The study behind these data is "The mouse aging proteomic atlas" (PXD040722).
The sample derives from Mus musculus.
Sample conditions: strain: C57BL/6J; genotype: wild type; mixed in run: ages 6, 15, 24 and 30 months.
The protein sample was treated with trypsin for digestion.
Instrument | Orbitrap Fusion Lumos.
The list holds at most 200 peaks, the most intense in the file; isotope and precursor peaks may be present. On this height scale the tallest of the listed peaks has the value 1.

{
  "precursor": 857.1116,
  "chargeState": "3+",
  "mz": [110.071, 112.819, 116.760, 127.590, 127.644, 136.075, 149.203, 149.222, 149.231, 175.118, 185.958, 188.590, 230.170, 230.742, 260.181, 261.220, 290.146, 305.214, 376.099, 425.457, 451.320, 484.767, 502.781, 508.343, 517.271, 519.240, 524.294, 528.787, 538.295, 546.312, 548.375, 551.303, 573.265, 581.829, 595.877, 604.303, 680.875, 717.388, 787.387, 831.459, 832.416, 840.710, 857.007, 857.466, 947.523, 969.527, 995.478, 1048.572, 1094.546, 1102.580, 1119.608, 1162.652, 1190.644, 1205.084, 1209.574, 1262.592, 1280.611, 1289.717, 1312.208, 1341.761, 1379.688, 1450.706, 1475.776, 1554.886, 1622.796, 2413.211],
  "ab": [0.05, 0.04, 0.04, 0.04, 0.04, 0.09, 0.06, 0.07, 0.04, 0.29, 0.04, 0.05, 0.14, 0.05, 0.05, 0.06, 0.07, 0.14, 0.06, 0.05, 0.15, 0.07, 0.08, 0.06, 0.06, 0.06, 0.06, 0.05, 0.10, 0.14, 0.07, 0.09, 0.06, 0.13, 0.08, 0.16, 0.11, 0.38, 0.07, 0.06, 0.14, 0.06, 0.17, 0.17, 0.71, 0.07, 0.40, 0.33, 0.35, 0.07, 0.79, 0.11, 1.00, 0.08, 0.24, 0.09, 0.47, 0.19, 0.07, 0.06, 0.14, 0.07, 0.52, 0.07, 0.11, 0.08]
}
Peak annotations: y1+ +R (175.118), y2+ +D (290.146), y4+ +NI (517.271), y5+ +S (604.303), y6+ +I (717.388), y7+ +D (832.416), y8+ +Y (995.478), y9+ +V (1094.546), y10+ +D (1209.574), y11+ +A (1280.611), y12+ +V (1379.688), y13+ +A (1450.706), y15+ +TA (1622.796), b7+ (947.523), b8+ +T (1048.572), b9+ +A (1119.608), b10+ +A (1190.644), b11+ +V (1289.717), b12++ +A (680.875), b13+ +D (1475.776), y11-H2O+ (1262.592), b9-NH3+ (1102.580), b9-H2O++ (551.303), a10+ (1162.652), imm(Y) (136.075), cleaved tag (305.214)
Rank 1: [TMTpro]-RGTGGVDTAAVADVYDISNIDR
Certainty: secure
Modified residues: a TMTpro tag on the N-terminus